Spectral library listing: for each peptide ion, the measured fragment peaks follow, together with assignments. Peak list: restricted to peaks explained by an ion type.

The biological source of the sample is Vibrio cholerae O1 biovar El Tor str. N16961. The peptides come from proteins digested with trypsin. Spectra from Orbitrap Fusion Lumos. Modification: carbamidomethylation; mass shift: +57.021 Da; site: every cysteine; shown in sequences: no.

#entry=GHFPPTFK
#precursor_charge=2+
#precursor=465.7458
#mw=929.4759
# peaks
* [195.088 999] <b2>
* [589.335 678] <y5>
* [736.404 308] <y6>
* [342.156 308] <b3>
* [167.093 238] <a2>
* [492.282 155] <y4>
* [147.113 154] <y1>
* [129.103 142] <y1-H2O>
* [120.081 141] <imm. F>
* [294.182 90] <y2>
* [130.087 86] <y1-NH3>
* [443.228 84] <int FPPT>
* [571.323 84] <y5-H2O>
* [324.143 80] <b3-H2O>
* [296.159 74] <int PPT>
* [110.072 69] <imm. H>
* [718.394 48] <y6-H2O>
Estimated confidence: 99%

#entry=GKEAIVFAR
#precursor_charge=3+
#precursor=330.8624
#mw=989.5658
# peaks
* [393.225 999] <y3>
* [175.119 527] <y1>
* [120.081 430] <imm. F>
* [246.156 357] <y2>
* [492.293 321] <y4>
* [386.204 266] <b4>
* [186.124 222] <b2>
* [229.130 167] <y2-NH3>
* [499.287 141] <b5>
* [297.156 139] <b3-H2O>
* [158.093 128] <y1-NH3>
* [191.118 115] <int FA-CO>
* [471.294 112] <a5>
* [376.198 106] <y3-NH3>
* [315.167 101] <b3>
* [219.113 72] <int FA>
* [201.087 70] <int EA>
* [219.149 68] <int VF-CO>
* [368.193 40] <b4-H2O>
* [442.267 35] <int KEAI>
* [314.170 34] <int EAI>
* [169.097 27] <b2-NH3>
* [403.231 27] <y7(2+)>
* [481.278 25] <b5-H2O>
* [183.077 25] <int EA-H2O>
* [329.183 25] <int KEA>
* [112.087 24] <imm. R-NH3>
* [197.115 23] <y3(2+)>
* [247.145 20] <int VF>
* [173.093 18] <int EA-CO>
Estimated confidence: 99%

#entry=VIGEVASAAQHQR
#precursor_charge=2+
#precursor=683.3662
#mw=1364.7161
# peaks
* [868.439 999] <y8>
* [1153.572 851] <y11>
* [797.401 616] <y7>
* [185.165 611] <a2>
* [967.503 437] <y9>
* [577.289 334] <y11(2+)>
* [213.160 320] <b2>
* [399.224 267] <b4>
* [710.367 248] <y6>
* [639.330 216] <y5>
* [286.139 171] <int GEV>
* [175.119 159] <y1>
* [633.827 152] <y12(2+)>
* [568.296 147] <y4>
* [300.156 146] <int IGE>
* [440.238 145] <y3>
* [270.182 122] <b3>
* [371.230 101] <a4>
* [484.256 96] <y9(2+)>
* [303.177 89] <y2>
* [674.843 79] <parent-NH3(2+)>
* [851.411 74] <y8-NH3>
* [187.071 72] <int GE>
* [110.071 61] <imm. H>
* [357.175 58] <int GEVA>
* [779.393 55] <y7-H2O>
* [1135.551 51] <y11-H2O>
* [229.119 49] <int EV>
* [780.380 48] <y7-NH3>
* [498.293 46] <b5>
* [638.352 41] <b7-H2O>
* [1096.548 39] <y10>
* [470.299 39] <a5>
Estimated confidence: 99%

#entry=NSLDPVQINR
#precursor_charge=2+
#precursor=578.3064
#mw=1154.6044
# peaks
* [726.426 999] <y6>
* [841.453 391] <y7>
* [202.082 190] <b2>
* [954.537 161] <y8>
* [363.717 141] <y6(2+)>
* [174.087 133] <a2>
* [315.166 107] <b3>
* [530.305 99] <y4>
* [297.156 77] <b3-H2O>
* [430.193 56] <b4>
* [402.247 52] <y3>
* [298.139 45] <b3-NH3>
* [629.373 43] <y5>
* [316.149 42] <int SLD>
* [709.402 40] <y6-NH3>
* [175.119 40] <y1>
* [413.166 40] <b4-NH3>
* [173.129 36] <int SL-CO>
* [289.162 35] <y2>
* [201.124 31] <int SL>
* [412.181 31] <b4-H2O>
* [325.188 28] <int PVQ>
* [184.072 26] <b2-H2O>
* [169.134 26] <int PV-CO>
* [421.231 21] <y7(2+)>
* [197.128 19] <int PV>
* [213.087 19] <int DP>
* [824.424 19] <y7-NH3>
* [513.277 15] <y4-NH3>
* [229.118 15] <int LD>
Estimated confidence: 90%

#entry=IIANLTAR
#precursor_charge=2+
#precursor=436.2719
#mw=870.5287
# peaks
* [645.368 999] <y6>
* [199.181 576] <a2>
* [175.119 226] <y1>
* [758.453 172] <y7>
* [574.330 149] <y5>
* [227.176 148] <b2>
* [460.289 55] <y4>
* [347.204 50] <y3>
* [628.342 37] <y6-NH3>
* [298.213 36] <b3>
* [299.172 35] <int IAN>
* [158.092 35] <y1-NH3>
Estimated confidence: 99%